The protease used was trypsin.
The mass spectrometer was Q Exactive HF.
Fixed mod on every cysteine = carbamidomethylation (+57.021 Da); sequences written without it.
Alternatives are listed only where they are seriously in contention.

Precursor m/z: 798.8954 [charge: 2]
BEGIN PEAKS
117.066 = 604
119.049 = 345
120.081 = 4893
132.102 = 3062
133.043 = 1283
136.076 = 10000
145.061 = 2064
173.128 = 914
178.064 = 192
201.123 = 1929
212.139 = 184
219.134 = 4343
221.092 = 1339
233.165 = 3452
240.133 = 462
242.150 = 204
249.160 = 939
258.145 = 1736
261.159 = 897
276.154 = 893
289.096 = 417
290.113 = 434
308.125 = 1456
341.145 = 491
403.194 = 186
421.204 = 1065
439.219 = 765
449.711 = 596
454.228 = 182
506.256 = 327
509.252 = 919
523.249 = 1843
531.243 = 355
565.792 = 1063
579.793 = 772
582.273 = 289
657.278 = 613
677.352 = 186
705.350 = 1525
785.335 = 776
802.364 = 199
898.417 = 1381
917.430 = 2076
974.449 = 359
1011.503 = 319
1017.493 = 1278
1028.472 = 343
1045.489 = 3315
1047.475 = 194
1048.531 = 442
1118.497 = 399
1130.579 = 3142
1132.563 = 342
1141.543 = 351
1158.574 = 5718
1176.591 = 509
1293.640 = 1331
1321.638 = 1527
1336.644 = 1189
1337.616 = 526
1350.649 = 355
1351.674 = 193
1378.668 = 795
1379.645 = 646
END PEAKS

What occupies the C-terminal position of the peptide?
Leucine or isoleucine (L/I)

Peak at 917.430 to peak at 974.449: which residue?
For a gap of 57.019, the match is glycine (G), with residue mass 57.021.

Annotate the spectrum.
132.10 y1; 219.13 y2; 276.15 y3; 439.22 y4; 1176.59 y11; 1336.64 y12; 261.16 b2; 705.35 b5; 917.43 b7; 974.45 b8; 1045.49 b9; 523.25 b9 2+; 1158.57 b10; 579.79 b10 2+; 1321.64 b11; 1378.67 b12; 201.12 y2-H2O; 258.15 y3-H2O; 421.20 y4-H2O; 531.24 b4-H2O; 1141.54 b10-NH3; 233.17 a2; 677.35 a5; 1017.49 a9; 1130.58 a10; 1293.64 a11; 117.07 int. GS-CO; 145.06 int. GS; 221.09 int. YG; 242.15 int. GAL; 289.10 int. CQ; 290.11 int. YGS-H2O; 308.13 int. YGS; 341.15 int. PDGA; 454.23 int. PDGAL; 120.08 immonium F; 133.04 immonium C(cam); 136.08 immonium Y

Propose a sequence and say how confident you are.
FLCQRPDGALYGSL
Certainty: near certain, 99%
Also possible: nothing close

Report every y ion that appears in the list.
y1, y2, y3, y4, y11 and y12.

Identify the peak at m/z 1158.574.
Assignment for m/z 1158.574: b10, i.e. the first 10 residues (FLCQRPDGAL), charge 1+.